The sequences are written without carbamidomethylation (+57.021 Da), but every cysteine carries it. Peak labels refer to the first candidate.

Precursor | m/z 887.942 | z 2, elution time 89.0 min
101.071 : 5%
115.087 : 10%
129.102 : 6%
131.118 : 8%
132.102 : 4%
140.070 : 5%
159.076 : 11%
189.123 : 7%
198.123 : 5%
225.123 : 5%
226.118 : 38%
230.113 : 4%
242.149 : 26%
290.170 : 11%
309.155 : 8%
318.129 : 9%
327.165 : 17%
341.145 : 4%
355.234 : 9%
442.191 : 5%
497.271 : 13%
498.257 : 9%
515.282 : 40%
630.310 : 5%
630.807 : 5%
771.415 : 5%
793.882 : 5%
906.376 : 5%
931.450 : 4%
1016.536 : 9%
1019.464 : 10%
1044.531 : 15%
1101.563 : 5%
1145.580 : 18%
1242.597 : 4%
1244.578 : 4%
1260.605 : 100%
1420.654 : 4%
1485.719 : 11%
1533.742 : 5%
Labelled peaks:
132.102 y(1)
189.123 y(2)
290.170 y(3)
515.282 y(5)
630.310 y(6)
1420.654 y(12)
1533.742 y(13)
242.149 b(2)
355.234 b(3)
771.415 b(6)
931.450 b(7)
1044.531 b(8)
1145.580 b(9)
1260.605 b(10)
630.807 b(10)(2+)
1485.719 b(12)
793.882 b(13)(2+)
497.271 y(5)-H2O
498.257 y(5)-NH3
225.123 b(2)-NH3
1242.597 b(10)-H2O
1016.536 a(8)
159.076 internal-TG
198.123 internal-PQ-CO
226.118 internal-PQ
230.113 internal-QT
309.155 internal-PQT-H2O
327.165 internal-PQT
341.145 internal-DPQ
442.191 internal-TDPQ
101.071 Imm-Q
Rank 1: LQLMERCITDPQTGL
Confidence: 99%
PTMs: only the fixed ones
Formula: C74H127N21O25S2
Theoretical neutral mass: 1773.8753 Da
Protein: Plectin (PLEC, Q15149)
Taxon: Homo sapiens
Observed mass: 1773.869 Da
Order not shown by the fragments: L1-Q2, M4-R6, P11-Q12

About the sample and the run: This one is from Homo sapiens. Experimental condition: material: prefrontal cortex, sarkosyl-insoluble filament extract; clinical group: FTLD-TDP type C; extract: sarkosyl-insoluble, chymotrypsin digest; fraction: 4. The peptides result from digestion with chymotrypsin. Spectra were recorded on Q Exactive Plus using HCD fragmentation.